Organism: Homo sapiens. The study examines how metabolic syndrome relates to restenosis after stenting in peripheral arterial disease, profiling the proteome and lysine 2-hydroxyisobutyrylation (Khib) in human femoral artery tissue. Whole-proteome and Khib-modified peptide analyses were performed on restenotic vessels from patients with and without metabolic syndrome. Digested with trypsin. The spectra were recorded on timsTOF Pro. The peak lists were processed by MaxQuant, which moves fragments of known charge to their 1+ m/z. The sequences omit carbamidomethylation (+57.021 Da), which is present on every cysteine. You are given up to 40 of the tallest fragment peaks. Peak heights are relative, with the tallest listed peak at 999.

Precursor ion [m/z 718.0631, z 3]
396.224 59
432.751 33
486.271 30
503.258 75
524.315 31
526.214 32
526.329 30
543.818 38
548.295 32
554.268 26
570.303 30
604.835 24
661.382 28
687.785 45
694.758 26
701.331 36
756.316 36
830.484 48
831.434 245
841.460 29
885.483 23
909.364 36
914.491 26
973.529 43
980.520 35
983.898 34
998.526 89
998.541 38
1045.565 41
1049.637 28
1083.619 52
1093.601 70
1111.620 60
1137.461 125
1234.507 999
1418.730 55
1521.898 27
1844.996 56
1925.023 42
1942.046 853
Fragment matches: none
ID: no reliable match